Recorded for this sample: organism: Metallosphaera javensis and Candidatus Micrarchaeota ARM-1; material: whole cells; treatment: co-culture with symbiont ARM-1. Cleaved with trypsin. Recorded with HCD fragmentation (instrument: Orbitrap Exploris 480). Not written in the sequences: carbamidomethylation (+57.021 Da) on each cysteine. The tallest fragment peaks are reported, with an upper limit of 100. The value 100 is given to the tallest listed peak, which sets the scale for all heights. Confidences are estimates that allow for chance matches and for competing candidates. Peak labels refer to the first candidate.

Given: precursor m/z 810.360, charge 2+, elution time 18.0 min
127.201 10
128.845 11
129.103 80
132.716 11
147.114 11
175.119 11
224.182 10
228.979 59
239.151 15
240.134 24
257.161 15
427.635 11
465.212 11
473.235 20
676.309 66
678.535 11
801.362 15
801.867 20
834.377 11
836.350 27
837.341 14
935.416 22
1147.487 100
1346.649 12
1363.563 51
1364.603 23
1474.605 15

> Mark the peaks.
147.114 [y1]; 465.212 [y4]; 676.309 [y6]; 935.416 [y8]; 1147.487 [y10]; 1363.563 [y12]; 257.161 [b2]; 473.235 [b4]; 129.103 [y1-H2O]; 1474.605 [y13-NH3]; 239.151 [b2-H2O]; 240.134 [b2-NH3]; 801.362 [parent-H2O 2+]; 801.867 [parent-H2O 2+ iso1]

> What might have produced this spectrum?
- KQSEPDVCPNCGTK [99%]

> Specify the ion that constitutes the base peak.
The signal at m/z 1147.487 corresponds to y10, namely the last 10 residues (PDVCPNCGTK), charge 1+.